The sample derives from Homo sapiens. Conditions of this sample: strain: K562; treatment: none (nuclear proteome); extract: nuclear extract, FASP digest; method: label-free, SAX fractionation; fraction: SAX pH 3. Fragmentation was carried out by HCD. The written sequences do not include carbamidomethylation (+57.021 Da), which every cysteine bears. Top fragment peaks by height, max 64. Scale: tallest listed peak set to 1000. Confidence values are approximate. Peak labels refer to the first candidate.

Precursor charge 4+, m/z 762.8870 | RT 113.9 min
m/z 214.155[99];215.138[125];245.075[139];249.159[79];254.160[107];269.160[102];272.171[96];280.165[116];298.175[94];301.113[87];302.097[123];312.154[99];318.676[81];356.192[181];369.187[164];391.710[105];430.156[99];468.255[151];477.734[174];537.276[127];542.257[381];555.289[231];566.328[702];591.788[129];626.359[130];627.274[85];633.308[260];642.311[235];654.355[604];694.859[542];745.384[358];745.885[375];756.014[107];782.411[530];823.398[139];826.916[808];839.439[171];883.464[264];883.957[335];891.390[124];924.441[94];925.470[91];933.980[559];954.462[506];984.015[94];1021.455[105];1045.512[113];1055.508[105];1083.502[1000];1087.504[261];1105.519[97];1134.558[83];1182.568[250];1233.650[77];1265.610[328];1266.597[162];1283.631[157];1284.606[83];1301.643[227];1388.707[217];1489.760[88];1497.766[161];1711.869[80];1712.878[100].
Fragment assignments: TL internal = 215.138, DE internal = 245.075, b2 = 254.160, y2 = 269.160, PLS-H2O internal = 280.165, PLS internal = 298.175, QGD internal = 301.113, GDE internal = 302.097, PDV internal = 312.154, b6-H2O++ = 318.676, y3 = 356.192, b3 = 369.187, b7++ = 391.710, QGDE internal = 430.156, b4 = 468.255, b9++ = 477.734, b5-H2O = 537.276, b10++ = 542.257, b5 = 555.289, y5 = 566.328, b11++ = 591.788, a6 = 626.359, PEERD internal = 627.274, b12-H2O++ = 633.308, b12++ = 642.311, b6 = 654.355, y12++ = 694.859, y13++ = 745.384, y13++ 13C = 745.885, b7 = 782.411, y14++ = 826.916, b8 = 839.439, y15++ = 883.464, y16-NH3++ = 925.470, y16++ = 933.980, b9 = 954.462, a10 = 1055.508, b10 = 1083.502, b11 = 1182.568, b12-H2O = 1265.610, b12-NH3 = 1266.597, y12 = 1388.707, y13 = 1489.760
Candidates:
* RPDVSVQGDEVTLYTPEERDPVPLSIH 99%
PTMs: none | Calculated mass: 3047.5200 Da | From protein: Exosome complex component RRP45 (EXOSC9, Q06265) | Location: 162-188